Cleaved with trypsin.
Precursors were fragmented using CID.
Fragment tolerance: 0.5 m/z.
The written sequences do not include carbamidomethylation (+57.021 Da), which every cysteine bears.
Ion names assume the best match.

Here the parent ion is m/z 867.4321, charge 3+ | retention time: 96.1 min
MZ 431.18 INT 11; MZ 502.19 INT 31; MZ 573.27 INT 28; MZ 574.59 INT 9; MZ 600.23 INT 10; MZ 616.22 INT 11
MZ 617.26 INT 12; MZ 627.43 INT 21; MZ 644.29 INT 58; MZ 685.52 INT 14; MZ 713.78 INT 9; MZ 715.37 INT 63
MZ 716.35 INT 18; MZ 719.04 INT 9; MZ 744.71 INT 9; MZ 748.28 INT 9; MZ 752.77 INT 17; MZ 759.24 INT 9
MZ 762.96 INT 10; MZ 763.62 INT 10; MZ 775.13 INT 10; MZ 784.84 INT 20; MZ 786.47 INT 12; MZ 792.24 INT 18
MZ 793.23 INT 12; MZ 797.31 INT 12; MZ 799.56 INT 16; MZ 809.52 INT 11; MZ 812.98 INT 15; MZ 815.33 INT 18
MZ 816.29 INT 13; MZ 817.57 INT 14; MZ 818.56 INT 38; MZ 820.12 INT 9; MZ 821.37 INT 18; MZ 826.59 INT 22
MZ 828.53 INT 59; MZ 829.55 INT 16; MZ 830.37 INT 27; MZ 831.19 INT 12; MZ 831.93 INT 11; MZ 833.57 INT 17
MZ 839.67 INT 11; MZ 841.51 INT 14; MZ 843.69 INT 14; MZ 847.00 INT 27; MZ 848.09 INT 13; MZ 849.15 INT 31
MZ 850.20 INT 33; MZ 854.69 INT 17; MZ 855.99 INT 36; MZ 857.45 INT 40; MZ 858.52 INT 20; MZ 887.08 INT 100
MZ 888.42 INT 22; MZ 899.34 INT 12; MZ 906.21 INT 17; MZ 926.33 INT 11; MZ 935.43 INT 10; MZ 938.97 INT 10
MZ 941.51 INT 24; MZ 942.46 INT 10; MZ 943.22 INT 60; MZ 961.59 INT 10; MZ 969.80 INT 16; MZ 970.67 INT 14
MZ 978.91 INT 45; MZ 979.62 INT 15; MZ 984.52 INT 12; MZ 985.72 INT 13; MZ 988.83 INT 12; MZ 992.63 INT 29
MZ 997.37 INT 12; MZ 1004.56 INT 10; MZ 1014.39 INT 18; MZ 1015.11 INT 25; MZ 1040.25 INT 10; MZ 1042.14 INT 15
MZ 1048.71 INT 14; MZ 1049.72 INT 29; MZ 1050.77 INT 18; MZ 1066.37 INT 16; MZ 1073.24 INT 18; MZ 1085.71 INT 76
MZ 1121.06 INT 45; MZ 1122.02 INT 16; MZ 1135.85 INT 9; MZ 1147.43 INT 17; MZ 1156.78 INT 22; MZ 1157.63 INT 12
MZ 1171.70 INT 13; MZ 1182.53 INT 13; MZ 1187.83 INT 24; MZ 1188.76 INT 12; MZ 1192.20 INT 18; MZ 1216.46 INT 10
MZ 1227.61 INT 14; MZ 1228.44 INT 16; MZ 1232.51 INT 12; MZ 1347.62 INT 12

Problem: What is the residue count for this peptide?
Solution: Residue count: 26.

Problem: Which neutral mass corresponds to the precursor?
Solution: Neutral mass = 3 × (m/z − 1.00728) = 2599.274 Da.

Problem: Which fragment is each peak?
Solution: 431.18 (y5), 502.19 (y6), 573.27 (y7), 600.23 (b5-NH3), 617.26 (b5), 627.43 (y14(2+)), 644.29 (y8), 715.37 (y9), 716.35 (y9+i), 799.56 (y17(2+)), 828.53 (y10), 829.55 (y10+i), 830.37 (b15(2+)), 887.08 (b16(2+)), 888.42 (b8), 941.51 (y11), 942.46 (y11+i), 943.22 (b17(2+)), 978.91 (b18(2+)), 992.63 (y21(2+)), 1085.71 (b21(2+)), 1121.06 (b22(2+)), 1192.20 (b24(2+)), 1227.61 (b25(2+) or y25-H2O(2+)), 1232.51 (b11), 1347.62 (b12)

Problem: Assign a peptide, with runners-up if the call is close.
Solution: QFDLLGDVDNDDPSQLLAAAAAAAAK (high)

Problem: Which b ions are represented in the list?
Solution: b5, b8, b11, b12, b15, b16, b17, b18, b21, b22 and b24.

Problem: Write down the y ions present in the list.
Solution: y5, y6, y7, y8, y9, y10, y11, y14, y17 and y21.

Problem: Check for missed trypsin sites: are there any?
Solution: The peptide contains none.